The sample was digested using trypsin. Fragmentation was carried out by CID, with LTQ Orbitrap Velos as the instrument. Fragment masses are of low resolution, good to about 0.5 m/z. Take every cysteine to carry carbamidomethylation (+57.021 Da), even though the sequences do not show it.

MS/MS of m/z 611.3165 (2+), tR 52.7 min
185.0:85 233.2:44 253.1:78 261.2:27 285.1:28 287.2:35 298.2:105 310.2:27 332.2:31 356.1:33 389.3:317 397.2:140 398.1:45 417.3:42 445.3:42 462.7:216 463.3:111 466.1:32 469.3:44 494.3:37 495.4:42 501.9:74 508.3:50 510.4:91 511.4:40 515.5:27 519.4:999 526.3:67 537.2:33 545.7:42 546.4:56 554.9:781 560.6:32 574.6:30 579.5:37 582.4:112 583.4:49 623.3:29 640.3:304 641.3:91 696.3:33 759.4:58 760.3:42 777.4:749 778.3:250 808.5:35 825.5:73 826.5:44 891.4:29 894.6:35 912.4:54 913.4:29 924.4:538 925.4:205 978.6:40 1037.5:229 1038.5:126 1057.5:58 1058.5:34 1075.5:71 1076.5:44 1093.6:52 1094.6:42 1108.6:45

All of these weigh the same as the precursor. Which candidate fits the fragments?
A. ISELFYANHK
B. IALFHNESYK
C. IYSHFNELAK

B: IALFHNESYK. Matched ions (b and y): 6 for A, 20 for B and 6 for C.

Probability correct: 99%
Marked peaks:
  185.0 b2
  298.2 b3
  310.2 y2
  389.3 y6 2+
  397.2 y3
  398.1 y3 isotope
  417.3 a4
  445.3 b4
  462.7 y7 2+
  508.3 y4-H2O
  510.4 y8-H2O 2+
  519.4 y8 2+
  526.3 y4
  554.9 y9 2+
  582.4 b5
  583.4 b5 isotope
  623.3 y5-NH3
  640.3 y5
  641.3 y5 isotope
  696.3 b6
  759.4 y6-H2O
  777.4 y6
  778.3 y6 isotope
  825.5 b7
  826.5 b7 isotope
  912.4 b8
  913.4 b8 isotope
  924.4 y7
  925.4 y7 isotope
  1037.5 y8
  1038.5 y8 isotope
  1057.5 b9-H2O
  1075.5 b9
  1076.5 b9 isotope
  1108.6 y9